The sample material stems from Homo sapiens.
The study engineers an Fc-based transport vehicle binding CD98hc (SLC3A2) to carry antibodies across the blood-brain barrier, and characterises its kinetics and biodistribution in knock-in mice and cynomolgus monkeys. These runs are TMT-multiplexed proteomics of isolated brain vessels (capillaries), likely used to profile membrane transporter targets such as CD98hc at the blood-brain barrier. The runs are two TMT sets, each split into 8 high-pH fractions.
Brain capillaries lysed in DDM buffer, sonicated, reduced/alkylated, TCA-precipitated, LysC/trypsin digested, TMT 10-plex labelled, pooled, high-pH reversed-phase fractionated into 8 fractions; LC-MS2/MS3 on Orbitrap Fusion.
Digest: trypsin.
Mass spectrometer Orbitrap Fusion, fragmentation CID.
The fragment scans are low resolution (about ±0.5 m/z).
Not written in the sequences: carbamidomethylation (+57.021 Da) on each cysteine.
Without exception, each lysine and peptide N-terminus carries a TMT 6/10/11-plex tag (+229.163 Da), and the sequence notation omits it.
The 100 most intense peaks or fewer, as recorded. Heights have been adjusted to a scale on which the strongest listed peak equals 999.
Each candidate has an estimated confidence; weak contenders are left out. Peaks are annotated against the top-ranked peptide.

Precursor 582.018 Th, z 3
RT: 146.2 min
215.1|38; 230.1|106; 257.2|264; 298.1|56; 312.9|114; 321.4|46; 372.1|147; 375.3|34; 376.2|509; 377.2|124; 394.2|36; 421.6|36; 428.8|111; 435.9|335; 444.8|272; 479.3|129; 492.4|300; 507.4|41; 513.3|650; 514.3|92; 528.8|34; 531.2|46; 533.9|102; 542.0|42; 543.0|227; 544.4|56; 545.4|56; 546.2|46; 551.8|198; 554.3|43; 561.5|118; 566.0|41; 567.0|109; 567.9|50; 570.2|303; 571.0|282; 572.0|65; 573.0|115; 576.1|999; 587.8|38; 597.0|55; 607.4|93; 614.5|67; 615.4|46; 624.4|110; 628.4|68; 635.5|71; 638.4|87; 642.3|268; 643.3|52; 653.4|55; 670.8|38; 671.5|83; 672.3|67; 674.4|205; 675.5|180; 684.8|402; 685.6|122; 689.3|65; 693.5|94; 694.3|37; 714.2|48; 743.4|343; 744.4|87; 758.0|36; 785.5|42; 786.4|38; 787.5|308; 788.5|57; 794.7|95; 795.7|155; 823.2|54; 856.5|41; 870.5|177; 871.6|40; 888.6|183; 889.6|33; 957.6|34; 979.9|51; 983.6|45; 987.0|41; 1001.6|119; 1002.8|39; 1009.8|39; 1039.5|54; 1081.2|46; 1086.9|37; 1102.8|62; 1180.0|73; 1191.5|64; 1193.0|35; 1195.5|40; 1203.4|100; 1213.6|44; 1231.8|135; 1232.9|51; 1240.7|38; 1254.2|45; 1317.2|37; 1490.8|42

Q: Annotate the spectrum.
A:
- y1, 376.2
- y2, 513.3
- y2++, 257.2
- y3, 642.3
- y4, 743.4
- y4++, 372.1
- y5, 856.5
- y5++, 428.8
- y6, 957.6
- y6++, 479.3
- b4, 674.4
- b5, 787.5
- b6, 888.6
- b6++, 444.8
- b7, 1001.6
- b8++, 551.8
- b9, 1231.8
- y3-H2O, 624.4
- b6-H2O, 870.5
- b6-H2O++, 435.9
- b7-H2O++, 492.4
- b8-H2O++, 543.0
- b9-H2O, 1213.6
- b9-H2O++, 607.4
- b10++ or y10++, 684.8
- precursor-H2O+++, 576.1
- y2 13C, 514.3
- y3 13C, 643.3
- y4 13C, 744.4
- b5 13C, 788.5
- b6-H2O 13C, 871.6
- b6 13C, 889.6
- b7 13C, 1002.8
- b9 13C, 1232.9

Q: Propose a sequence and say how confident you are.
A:
1) FPSLLTLTEHK	high

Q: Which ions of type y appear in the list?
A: y1, y2, y3, y4, y5 and y6.

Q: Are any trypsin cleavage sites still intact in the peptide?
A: Zero.